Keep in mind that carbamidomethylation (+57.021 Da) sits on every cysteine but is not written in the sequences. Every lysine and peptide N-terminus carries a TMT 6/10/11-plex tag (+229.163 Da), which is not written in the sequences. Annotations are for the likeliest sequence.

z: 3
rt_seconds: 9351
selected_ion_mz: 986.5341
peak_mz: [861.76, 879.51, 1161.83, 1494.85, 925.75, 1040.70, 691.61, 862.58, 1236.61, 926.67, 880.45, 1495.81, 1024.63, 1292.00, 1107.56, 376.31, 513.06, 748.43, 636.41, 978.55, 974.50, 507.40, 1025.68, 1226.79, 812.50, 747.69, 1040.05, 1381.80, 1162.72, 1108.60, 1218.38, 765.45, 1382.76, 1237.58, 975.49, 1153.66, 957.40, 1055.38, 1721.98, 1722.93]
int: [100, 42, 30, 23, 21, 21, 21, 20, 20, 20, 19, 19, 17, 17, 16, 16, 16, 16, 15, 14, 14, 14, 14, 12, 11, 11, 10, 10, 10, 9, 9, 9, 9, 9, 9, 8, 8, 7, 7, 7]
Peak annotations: b14^2 at 861.76, y5 at 879.51, b19^2 at 1161.83, b12 at 1494.85, b7 at 925.75, b11^2 at 691.61, y8 at 1236.61, y5 13C at 880.45, b12 13C at 1495.81, b8 at 1024.63, b21^2 at 1292.00, y7 at 1107.56, y1 at 376.31, b8^2 at 513.06, y4-NH3 or b12^2 at 748.43, y3 at 636.41, y6 at 978.55, y2 at 507.40, b8 13C at 1025.68, b6 at 812.50, b17^2 at 1040.05, b11 at 1381.80, y7 13C at 1108.60, y4 at 765.45, b11 13C at 1382.76, y8 13C at 1237.58, b9 at 1153.66, b14 at 1721.98, b14 13C at 1722.93
Possible identities:
* VNINAALVEDIINLEEVNEEMK - high
Modifications: only the fixed ones
Monoisotopic mass: 2956.5833 Da
Cleavages seen: 14 of 21
Precursor neutral mass: 2956.580 Da
Order not fixed by the main ion series: V1-A6, D10-I11, N13-L14

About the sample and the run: The analysed material came from Homo sapiens. Protein digestion was performed with trypsin. The peptide ions were fragmented by CID; the mass spectrometer was Orbitrap Fusion Lumos. Low-resolution MS/MS; allow 0.5 m/z on fragment masses.